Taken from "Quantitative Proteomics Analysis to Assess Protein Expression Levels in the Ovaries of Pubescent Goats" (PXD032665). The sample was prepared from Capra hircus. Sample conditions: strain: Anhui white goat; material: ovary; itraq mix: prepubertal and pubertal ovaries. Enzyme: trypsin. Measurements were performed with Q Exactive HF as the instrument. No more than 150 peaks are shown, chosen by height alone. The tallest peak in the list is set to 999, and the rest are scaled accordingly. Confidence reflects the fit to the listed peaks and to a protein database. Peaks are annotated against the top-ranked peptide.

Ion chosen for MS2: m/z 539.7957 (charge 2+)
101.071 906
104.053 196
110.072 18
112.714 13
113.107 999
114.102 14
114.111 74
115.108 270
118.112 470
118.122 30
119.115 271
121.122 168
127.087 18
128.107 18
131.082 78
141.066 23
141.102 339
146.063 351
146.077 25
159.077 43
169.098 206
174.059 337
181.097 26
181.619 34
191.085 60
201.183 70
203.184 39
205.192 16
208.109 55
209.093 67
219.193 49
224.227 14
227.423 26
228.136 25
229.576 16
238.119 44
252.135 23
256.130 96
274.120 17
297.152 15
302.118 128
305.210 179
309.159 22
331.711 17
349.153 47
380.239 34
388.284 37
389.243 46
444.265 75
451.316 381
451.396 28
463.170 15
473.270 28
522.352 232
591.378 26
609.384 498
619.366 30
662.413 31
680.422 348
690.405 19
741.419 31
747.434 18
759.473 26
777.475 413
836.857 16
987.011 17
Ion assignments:
451.316,y1 +K[iTRAQ8plex]
522.352,y2 +A
609.384,y3 +S
680.422,y4 +A
777.475,y5 +P
389.243,y5++
174.059,b1 +[Acetyl]-M
302.118,b2 +Q
591.378,y3-H2O
662.413,y4-H2O
331.711,y4-H2O++
759.473,y5-H2O
380.239,y5-H2O++
444.265,y6-H2O++
146.063,a1
274.120,a2
131.082,internal-AS-CO
141.066,internal-AS-H2O
141.102,internal-PA-CO
159.077,internal-AS
169.098,internal-PA
238.119,internal-PAS-H2O
256.130,internal-PAS
101.071,Q immonium
104.053,M immonium
305.210,tag ion
113.107,tag reporter
114.102,tag reporter
114.111,tag reporter
115.108,tag reporter
118.112,tag reporter
118.122,tag reporter
119.115,tag reporter
121.122,tag reporter
Match: [Acetyl]-MQPASAK[iTRAQ8plex] - 0.99
Mods: acetylation on the N-terminus and an iTRAQ 8-plex tag on K7
Molecular formula: C39[13C]7H79N12[15N]O14S
Bonds covered: 6 of 6
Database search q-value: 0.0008
Precursor neutral mass: 1077.577 Da